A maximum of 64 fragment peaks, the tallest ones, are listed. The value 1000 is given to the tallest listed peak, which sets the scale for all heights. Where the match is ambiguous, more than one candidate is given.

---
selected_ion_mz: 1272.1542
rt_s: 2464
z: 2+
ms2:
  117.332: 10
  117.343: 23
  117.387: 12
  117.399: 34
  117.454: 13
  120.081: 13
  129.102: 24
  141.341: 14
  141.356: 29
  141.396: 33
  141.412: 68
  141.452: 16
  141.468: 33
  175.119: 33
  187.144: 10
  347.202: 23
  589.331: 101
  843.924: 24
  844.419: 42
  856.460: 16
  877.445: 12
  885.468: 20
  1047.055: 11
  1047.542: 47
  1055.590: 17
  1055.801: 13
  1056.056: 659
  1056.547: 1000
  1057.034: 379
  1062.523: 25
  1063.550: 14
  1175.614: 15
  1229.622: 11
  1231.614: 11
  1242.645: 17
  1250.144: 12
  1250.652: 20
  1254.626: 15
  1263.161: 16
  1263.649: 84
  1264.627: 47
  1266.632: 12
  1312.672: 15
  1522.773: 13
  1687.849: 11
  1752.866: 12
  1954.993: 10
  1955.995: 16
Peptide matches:
1) IGFDPMLPGFRHLPFNDLETAR (prob. 90%)
Elemental formula: C117H175N31O31S; Mass error: +5.8 ppm; Explained intensity: 36%; Bond coverage: 8 of 21; Protein match: Acetylornithine and succinylornithine aminotransferase (Amuc_0872, B2UQH0); Organism: Akkermansia muciniphila; Measured neutral mass: 2542.294 Da; Order taken from the database: I1-D4, P5-L7, P8-R11, P14-D17, L18-E19, T20-A21
Ions assigned: imm F at 120.08, y1 at 175.12, y3 at 347.20, y5 at 589.33, y15(2+) at 885.47, y18-H2O(2+) at 1047.06, y18-NH3(2+) at 1047.54, y18(2+) at 1056.06, y9 at 1062.52, y10 at 1175.61, b11 at 1231.61, precursor-H2O(2+) at 1263.16, precursor-NH3(2+) at 1263.65, y11 at 1312.67, y15-NH3 at 1752.87, b17 at 1954.99, b17 isotope at 1956.00

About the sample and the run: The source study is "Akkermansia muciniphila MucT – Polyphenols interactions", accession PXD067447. The sample derives from Akkermansia muciniphila ATCC BAA-835. Sample conditions: strain: MucT (ATCC BAA-835); material: cells; medium: basal medium; treatment: vehicle control; time: 21 h. Digestion was done with trypsin. Mass spectrometer: Orbitrap Exploris 480. Fragmentation method: HCD.